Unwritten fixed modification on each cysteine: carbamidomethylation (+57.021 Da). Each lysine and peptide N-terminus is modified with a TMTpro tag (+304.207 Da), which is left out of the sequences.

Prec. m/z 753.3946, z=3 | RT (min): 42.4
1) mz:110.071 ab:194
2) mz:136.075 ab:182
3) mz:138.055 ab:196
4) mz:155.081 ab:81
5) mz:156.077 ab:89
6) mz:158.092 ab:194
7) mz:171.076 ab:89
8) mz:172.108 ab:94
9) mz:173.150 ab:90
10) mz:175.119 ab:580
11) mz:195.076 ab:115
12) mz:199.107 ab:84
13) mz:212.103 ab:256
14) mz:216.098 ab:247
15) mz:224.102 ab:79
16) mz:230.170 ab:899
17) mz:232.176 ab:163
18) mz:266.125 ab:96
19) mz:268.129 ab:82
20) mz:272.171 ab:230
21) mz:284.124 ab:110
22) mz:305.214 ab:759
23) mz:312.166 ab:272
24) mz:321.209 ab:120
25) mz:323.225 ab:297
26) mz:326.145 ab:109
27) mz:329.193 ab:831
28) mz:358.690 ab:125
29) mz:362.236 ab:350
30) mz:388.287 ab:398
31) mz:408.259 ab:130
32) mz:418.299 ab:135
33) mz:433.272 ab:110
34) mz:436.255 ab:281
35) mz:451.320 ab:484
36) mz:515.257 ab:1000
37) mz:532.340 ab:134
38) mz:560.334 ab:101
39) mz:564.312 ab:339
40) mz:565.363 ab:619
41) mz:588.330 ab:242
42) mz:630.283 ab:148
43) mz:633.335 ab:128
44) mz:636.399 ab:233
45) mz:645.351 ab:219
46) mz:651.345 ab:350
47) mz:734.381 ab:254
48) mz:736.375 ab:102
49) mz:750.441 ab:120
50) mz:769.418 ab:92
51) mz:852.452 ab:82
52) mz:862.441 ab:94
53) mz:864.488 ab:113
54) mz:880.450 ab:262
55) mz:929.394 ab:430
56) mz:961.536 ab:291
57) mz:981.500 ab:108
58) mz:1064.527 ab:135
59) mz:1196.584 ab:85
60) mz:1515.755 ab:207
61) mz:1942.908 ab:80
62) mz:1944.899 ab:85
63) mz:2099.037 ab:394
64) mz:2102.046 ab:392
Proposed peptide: MQSTQTTNTPNNANK
Confidence: firm, 99%
Mods: only the fixed ones
Error: +0.1 ppm
Share of listed intensity explained: 32%
Protein: Terminal nucleotidyltransferase 4B (Tent4b, Q68ED3)
Taxon: Mus musculus
Fragment assignments: 451.320 is y(1), 565.363 is y(2), 636.399 is y(3), 750.441 is y(4), 864.488 is y(5), 961.536 is y(6), 436.255 is b(1), 564.312 is b(2), 651.345 is b(3), 880.450 is b(5), 981.500 is b(6), 1196.584 is b(8), 633.335 is b(3)-H2O, 734.381 is b(4)-H2O, 862.441 is b(5)-H2O, 1064.527 is b(7)-H2O, 408.259 is a(1), 852.452 is a(5), 326.145 is internal PNN, 305.214 is cleaved tag

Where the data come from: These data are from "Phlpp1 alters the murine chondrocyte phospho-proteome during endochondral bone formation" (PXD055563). The origin of the sample is Mus musculus. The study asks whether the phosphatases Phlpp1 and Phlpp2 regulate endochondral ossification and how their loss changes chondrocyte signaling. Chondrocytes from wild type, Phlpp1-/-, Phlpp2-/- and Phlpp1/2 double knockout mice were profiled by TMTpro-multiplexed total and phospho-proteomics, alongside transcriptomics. Proteolytic enzyme: trypsin. Tandem mass spectra were obtained on Orbitrap Fusion Lumos.